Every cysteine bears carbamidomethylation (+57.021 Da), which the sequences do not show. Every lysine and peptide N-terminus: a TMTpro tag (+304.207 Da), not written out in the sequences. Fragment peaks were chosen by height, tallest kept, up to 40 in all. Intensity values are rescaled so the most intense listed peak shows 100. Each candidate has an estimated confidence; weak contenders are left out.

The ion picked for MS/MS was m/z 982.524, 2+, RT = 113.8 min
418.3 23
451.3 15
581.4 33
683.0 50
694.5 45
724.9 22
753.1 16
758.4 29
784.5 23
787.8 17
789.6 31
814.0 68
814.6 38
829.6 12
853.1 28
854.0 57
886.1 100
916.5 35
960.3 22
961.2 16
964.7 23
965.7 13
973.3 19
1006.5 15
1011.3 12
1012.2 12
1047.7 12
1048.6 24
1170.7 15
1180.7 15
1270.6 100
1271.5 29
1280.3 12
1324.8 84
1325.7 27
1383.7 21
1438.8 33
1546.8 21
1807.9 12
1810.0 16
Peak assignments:
916.5 → y8
1270.6 → y11
1383.7 → y12
1546.8 → y13
418.3 → b1
581.4 → b2
694.5 → b3
1048.6 → b6
1271.5 → y11 isotope
Leading candidate: LYLPQEPTSEETPR
ID confidence: good
Modified residues: only the fixed ones; Calculated mass: 1963.0223 Da; Explained intensity: 28%; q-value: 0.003; From protein: Serine/threonine-protein kinase N3 (PKN3, Q6P5Z2); Residues the ladder does not order: P4-E6, P7-R14

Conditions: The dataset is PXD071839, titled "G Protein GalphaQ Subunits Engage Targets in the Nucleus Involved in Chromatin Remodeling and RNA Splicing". organism=Homo sapiens. Sample details: strain: HEK293A; material: cells; extract: streptavidin pulldown of biotinylated proteins; multiplexed conditions: Galphaq(Q209L)-TurboID, Galphaq(wild type)-TurboID, TurboID-CaaX control. Protease used: trypsin. Instrument: Orbitrap Fusion; fragmentation: CID. Fragments were measured at unit resolution, so match them within 0.5 m/z.